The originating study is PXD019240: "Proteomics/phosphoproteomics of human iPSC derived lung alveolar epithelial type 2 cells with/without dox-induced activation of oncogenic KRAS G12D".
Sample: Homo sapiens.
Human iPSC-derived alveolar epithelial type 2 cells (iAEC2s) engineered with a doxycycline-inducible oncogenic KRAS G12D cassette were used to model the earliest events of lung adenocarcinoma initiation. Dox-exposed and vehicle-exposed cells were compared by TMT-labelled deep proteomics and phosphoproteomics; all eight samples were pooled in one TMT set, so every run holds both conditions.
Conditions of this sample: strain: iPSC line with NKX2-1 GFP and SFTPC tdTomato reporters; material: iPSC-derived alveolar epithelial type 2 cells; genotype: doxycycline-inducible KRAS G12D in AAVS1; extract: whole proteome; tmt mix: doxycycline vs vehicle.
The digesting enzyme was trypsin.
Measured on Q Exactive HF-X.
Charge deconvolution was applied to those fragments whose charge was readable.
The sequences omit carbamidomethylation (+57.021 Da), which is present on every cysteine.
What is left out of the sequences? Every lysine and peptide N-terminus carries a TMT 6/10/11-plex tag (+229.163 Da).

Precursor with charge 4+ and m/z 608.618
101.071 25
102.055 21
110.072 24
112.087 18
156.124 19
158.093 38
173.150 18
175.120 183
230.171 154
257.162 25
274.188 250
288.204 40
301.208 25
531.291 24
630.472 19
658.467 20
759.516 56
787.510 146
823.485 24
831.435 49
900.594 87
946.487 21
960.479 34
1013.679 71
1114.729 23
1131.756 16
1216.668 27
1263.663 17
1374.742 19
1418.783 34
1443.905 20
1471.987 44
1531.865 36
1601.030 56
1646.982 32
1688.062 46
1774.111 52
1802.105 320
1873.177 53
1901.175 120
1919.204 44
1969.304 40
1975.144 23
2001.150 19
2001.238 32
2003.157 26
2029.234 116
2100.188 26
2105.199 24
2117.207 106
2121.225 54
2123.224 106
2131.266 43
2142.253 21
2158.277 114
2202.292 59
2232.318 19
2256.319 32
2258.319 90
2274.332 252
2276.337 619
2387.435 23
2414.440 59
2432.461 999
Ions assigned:
- y1, 175.12
- y2, 274.19
- y4, 531.29
- y7, 831.44
- y8, 960.48
- y10, 1418.78
- y11, 1531.87
- y14, 2131.27
- b1, 301.21
- b2, 658.47
- b3, 787.51
- b4, 900.59
- b5, 1013.68
- b6, 1114.73
- b7, 1471.99
- b8, 1601.03
- b9, 1688.06
- b10, 1802.11
- b11, 1901.18
- b12, 2029.23
- b13, 2158.28
- y1-17, 158.09
- y2-17, 257.16
- a2, 630.47
- a3, 759.52
- a10, 1774.11
- a11, 1873.18
- a12, 2001.24
- immonium Q, 101.07
- immonium E, 102.06
- immonium R-17, 112.09
- whole tag, 230.17
Best candidate: AKEILTKESNVQEVR, probability 99%
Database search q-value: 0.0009
Stretches of unproven order: none